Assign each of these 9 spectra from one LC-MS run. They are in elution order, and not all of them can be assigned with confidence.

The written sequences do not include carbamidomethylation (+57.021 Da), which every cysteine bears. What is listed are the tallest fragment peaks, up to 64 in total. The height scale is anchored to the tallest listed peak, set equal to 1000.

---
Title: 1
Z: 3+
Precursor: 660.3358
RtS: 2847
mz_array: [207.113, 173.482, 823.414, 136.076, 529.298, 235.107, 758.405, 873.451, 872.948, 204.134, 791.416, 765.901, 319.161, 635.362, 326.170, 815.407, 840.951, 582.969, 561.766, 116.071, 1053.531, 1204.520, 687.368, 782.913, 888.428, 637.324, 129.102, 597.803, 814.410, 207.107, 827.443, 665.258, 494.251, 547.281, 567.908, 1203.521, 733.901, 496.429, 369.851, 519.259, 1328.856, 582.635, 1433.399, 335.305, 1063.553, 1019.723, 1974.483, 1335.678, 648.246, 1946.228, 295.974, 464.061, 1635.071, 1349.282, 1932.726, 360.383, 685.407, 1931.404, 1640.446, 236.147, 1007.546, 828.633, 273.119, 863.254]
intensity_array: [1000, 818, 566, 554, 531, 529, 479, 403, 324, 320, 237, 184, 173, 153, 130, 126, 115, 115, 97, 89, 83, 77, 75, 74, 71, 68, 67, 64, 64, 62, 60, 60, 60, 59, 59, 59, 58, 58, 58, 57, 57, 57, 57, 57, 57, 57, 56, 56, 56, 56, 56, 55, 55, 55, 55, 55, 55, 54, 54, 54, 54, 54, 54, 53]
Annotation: no ion series assigned
Possible identities: no confident match

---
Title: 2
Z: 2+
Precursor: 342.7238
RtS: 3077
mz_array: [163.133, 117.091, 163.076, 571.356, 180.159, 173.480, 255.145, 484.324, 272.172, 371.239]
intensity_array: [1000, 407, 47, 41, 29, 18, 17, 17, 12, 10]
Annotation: no ion series assigned
Possible identities: none found

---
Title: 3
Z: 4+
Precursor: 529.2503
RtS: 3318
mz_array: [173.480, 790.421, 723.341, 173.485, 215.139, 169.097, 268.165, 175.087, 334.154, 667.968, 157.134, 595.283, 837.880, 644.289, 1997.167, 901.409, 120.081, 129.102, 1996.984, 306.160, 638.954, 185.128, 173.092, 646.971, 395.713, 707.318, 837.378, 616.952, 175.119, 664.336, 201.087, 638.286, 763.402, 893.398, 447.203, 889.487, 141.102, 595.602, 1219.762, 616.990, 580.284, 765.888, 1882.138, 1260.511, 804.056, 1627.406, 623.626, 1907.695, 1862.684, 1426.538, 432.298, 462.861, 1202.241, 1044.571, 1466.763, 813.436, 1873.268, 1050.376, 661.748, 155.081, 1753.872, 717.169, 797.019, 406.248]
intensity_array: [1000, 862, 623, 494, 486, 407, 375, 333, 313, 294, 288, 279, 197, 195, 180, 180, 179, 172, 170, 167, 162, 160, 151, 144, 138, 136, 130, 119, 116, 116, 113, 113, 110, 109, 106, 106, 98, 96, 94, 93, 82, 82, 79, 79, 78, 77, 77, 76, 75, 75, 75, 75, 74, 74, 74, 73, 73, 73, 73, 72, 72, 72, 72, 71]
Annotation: no ion series assigned
Possible identities: no reliable match

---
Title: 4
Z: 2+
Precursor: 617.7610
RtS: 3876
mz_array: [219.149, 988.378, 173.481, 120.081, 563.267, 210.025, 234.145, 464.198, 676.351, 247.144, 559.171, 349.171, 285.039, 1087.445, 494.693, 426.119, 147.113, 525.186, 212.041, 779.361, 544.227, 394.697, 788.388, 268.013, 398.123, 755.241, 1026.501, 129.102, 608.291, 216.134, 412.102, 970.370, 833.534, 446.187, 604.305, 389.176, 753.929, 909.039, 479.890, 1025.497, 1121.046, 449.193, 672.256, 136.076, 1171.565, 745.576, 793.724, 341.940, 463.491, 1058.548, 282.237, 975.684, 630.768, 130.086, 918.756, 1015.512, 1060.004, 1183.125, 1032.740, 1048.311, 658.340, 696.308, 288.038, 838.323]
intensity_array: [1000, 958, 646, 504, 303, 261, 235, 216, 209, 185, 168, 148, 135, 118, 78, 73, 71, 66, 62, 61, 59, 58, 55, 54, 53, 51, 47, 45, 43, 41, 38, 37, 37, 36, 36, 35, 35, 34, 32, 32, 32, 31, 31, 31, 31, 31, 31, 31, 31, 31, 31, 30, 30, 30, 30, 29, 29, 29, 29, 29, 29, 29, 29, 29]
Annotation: no ion series assigned
Possible identities: not identified

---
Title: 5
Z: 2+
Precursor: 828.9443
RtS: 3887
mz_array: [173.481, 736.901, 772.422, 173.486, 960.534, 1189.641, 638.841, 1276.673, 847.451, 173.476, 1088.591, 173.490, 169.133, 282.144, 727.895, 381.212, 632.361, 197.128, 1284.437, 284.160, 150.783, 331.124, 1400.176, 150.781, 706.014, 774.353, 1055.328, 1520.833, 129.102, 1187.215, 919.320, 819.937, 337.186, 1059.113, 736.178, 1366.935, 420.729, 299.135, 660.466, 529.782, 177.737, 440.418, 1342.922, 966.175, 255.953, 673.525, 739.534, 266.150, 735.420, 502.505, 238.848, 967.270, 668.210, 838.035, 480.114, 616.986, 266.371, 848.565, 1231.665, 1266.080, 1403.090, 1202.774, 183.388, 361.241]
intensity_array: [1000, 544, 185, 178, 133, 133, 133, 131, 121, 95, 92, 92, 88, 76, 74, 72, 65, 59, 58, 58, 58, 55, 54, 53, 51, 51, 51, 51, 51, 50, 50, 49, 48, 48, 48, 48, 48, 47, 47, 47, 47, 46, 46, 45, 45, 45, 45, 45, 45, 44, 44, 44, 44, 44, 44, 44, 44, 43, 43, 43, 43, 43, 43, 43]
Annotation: no ion series assigned
Possible identities: no reliable match

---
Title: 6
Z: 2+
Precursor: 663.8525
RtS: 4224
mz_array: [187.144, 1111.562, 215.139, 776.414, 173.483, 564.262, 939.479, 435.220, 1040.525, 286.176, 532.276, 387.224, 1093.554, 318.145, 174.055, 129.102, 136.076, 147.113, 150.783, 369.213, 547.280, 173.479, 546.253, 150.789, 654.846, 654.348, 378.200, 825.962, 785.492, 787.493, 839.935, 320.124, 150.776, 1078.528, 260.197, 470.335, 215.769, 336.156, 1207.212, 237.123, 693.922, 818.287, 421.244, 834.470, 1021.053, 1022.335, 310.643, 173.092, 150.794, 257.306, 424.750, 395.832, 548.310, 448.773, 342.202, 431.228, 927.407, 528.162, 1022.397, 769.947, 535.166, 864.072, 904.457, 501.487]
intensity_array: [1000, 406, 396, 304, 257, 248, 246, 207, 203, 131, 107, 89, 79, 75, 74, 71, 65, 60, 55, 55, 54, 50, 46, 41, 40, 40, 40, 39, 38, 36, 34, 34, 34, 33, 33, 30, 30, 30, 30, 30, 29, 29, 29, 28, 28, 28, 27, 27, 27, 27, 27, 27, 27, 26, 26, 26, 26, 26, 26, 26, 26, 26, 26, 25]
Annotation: no ion series assigned
Possible identities: unidentified

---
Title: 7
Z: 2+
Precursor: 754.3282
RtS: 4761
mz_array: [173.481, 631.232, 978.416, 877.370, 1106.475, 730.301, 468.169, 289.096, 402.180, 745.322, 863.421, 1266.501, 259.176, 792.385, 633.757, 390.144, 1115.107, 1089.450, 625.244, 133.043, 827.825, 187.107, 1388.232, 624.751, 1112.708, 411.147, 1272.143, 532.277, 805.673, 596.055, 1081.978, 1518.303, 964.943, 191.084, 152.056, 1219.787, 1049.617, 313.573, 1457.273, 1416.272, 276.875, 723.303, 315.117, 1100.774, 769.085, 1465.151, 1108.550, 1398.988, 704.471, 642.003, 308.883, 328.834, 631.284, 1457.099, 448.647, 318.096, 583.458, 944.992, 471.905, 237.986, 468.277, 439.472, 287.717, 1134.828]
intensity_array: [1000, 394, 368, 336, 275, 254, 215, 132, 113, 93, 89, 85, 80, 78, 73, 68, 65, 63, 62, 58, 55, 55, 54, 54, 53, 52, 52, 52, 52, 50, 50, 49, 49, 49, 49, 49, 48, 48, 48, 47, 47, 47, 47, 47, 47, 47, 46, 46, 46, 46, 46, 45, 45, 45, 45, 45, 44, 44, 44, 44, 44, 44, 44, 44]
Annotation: no ion series assigned
Possible identities: no reliable match

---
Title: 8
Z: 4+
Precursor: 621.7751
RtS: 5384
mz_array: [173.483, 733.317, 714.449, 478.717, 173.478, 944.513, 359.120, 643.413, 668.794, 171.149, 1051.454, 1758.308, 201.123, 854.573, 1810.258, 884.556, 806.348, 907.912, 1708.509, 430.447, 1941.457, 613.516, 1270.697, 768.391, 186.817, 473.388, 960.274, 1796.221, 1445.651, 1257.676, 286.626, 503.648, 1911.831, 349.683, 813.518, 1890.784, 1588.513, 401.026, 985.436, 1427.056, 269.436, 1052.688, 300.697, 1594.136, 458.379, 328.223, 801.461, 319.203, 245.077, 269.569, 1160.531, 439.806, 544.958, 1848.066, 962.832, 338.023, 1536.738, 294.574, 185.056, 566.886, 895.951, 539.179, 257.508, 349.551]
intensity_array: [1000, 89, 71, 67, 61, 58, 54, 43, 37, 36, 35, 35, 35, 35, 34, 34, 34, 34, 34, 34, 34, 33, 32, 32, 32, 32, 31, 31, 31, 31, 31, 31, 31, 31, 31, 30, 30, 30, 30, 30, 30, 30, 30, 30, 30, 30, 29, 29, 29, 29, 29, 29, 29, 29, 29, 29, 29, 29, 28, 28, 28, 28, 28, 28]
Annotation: no ion series assigned
Possible identities: unknown

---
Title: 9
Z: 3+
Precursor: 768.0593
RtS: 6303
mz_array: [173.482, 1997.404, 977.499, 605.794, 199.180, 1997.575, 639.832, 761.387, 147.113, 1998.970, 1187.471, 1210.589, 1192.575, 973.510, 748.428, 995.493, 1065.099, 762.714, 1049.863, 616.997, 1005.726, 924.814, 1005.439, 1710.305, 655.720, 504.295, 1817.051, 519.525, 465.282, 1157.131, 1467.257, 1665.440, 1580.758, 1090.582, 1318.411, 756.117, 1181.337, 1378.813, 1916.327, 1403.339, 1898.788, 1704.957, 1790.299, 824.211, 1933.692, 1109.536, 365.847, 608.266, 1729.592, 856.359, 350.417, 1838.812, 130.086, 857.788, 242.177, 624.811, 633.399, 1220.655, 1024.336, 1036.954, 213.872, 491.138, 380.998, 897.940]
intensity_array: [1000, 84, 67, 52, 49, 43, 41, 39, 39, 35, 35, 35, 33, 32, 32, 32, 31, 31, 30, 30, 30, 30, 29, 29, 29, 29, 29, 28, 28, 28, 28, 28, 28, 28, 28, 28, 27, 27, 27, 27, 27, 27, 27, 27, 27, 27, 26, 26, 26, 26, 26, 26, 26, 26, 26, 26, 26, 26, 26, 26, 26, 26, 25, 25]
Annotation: no ion series assigned
Possible identities: unidentified

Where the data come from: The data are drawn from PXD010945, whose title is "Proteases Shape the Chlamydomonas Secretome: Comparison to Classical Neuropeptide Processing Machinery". The specimen is from Chlamydomonas reinhardtii. Soluble mating secretome separated by SDS-PAGE, gel slices in-gel digested with trypsin; nanoUPLC C18 reversed-phase, 3-35% acetonitrile gradient, Orbitrap Fusion DDA; Mascot search. Experimental condition: material: soluble secretome of mating gametes; extract: SDS-PAGE gel slice, tryptic digest. The enzyme used for digestion was trypsin. For these measurements the instrument was Orbitrap Fusion and fragmentation was done by HCD.